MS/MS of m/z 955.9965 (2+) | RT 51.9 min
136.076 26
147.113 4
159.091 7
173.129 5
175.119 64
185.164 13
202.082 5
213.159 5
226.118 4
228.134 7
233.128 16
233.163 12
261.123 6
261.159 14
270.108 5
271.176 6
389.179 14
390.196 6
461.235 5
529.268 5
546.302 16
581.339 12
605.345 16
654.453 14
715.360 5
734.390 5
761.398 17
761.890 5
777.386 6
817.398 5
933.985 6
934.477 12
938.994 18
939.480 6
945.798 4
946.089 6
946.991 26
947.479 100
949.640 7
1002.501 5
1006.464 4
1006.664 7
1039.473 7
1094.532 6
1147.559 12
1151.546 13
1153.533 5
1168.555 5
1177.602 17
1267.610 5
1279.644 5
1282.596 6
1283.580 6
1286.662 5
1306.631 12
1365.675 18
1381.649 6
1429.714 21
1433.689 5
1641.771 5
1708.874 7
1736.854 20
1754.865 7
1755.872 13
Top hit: RLFEAFGNIEECTILR - medium
Precursor neutral mass: 1909.978 Da
Explained peaks: {"947.48": "p-NH3²⁺", "175.12": "y1", "946.99": "p-H2O²⁺", "1736.85": "b15", "1365.68": "y12", "1177.60": "b10", "546.30": "b4", "605.35": "y5", "261.16": "LF internal", "1755.87": "y15 13C", "233.16": "LF-CO internal", "1306.63": "b11", "1147.56": "y10", "228.13": "NI internal", "1708.87": "a15", "1754.87": "y15", "271.18": "y2-NH3", "734.39": "y6", "1641.77": "y14", "461.24": "LFEA internal", "529.27": "b4-NH3"}

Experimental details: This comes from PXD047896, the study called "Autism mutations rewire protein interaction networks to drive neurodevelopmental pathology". The biological source of the sample is Homo sapiens. Sample details: method: Orbitrap Fusion Lumos, label-free. Enzyme used for proteolysis: trypsin. Fragmentation was carried out by HCD.